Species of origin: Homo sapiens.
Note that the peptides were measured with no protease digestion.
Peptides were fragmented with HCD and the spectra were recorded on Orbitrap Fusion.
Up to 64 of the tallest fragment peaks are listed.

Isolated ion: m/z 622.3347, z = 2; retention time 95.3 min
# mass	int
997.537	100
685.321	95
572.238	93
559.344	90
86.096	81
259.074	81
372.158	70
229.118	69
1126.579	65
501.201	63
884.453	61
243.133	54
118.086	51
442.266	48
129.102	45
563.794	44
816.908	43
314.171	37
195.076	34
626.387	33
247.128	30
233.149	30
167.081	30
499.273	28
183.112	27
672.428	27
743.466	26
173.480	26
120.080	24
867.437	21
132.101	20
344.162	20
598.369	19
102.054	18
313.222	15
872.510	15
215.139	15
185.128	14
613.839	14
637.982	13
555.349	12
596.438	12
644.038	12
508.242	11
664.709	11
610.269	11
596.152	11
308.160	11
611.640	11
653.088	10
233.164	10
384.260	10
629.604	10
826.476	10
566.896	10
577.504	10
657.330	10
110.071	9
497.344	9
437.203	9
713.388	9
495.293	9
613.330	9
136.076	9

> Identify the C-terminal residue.
V = valine.

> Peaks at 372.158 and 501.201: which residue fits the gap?
The match is glutamate (E): gap 129.043, residue mass 129.043.

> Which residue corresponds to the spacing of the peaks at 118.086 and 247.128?
The separation is 129.042, consistent with glutamate (E) at residue mass 129.043.

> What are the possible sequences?
(-17.03)-QM(+15.99)LEAIKALEV (99%)

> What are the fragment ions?
118.086 y1, 247.128 y2, 559.344 y5, 672.428 y6, 743.466 y7, 872.510 y8, 259.074 b2, 372.158 b3, 501.201 b4, 572.238 b5, 685.321 b6, 884.453 b8, 997.537 b9, 499.273 b9++, 1126.579 b10, 563.794 b10++, 229.118 y2-H2O, 195.076 b2-CH4SO, 308.160 b3-CH4SO, 437.203 b4-CH4SO, 508.242 b5-CH4SO, 344.162 a3, 657.330 a6, 613.330 precursor-H2O++, 185.128 internal AI, 215.139 internal LE-CO, 243.133 internal LE, 313.222 internal AIK, 314.171 internal LEA, 384.260 internal AIKA, 442.266 internal EAIK, 86.096 Imm-L/I, 102.054 Imm-E

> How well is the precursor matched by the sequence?
By calculation the m/z is 622.3338, which means an error of +1.5 ppm.

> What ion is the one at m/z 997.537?
The peak at m/z 997.537 belongs to b9, i.e. the first 9 residues (QMLEAIKAL), charge 1+.

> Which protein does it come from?
Zinc finger protein 131 (ZNF131, P52739), residues 113 to 123.